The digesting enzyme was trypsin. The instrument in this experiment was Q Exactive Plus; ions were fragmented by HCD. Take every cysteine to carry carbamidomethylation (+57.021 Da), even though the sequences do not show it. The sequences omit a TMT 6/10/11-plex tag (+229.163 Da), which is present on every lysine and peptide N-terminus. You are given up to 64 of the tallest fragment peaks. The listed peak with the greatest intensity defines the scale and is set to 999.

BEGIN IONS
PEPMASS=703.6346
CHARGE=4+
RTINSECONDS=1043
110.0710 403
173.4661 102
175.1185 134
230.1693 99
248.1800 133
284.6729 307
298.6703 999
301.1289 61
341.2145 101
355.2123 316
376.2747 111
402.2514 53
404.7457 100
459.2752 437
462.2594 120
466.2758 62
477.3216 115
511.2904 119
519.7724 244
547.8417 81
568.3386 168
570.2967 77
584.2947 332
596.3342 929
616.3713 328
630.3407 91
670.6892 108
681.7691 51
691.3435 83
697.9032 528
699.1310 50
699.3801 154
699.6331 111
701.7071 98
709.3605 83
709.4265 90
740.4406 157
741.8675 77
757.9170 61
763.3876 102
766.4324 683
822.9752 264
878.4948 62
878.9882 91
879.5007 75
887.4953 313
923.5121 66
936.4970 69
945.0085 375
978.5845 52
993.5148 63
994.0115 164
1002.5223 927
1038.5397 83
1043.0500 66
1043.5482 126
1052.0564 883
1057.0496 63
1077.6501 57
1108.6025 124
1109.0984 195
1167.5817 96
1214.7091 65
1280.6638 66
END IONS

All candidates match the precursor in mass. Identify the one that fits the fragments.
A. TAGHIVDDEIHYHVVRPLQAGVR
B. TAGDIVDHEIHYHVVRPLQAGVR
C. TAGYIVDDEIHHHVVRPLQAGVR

Best fit: A

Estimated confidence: secure, 99%
Ions assigned:
110.0710,imm. H
175.1185,y1
230.1693,whole tag
298.6703,b4++
301.1289,internal HY
355.2123,b5++
402.2514,b2
404.7457,b6++
459.2752,b3
462.2594,b7++
511.2904,y13+++
519.7724,b8++
547.8417,y10++
568.3386,a4
584.2947,b9++
596.3342,b4
616.3713,y11++
630.3407,y16+++
697.9032,y12++
699.1310,precursor-H2O++++
699.3801,precursor-NH3++++
699.6331,precursor-NH3++++ iso1
701.7071,y18+++
709.3605,b11++
740.4406,y7
757.9170,y13-NH3++
766.4324,y13++
822.9752,y14++
878.4948,y15-H2O++
878.9882,y15-NH3++
887.4953,y15++
923.5121,b7
936.4970,y16-NH3++
945.0085,y16++
978.5845,y9-NH3
993.5148,y17-H2O++
994.0115,y17-NH3++
1002.5223,y17++
1038.5397,b8
1043.0500,y18-H2O++
1043.5482,y18-NH3++
1052.0564,y18++
1077.6501,y10-NH3
1108.6025,y19++
1109.0984,y19++ iso1
1167.5817,b9
1214.7091,y11-NH3
1280.6638,b10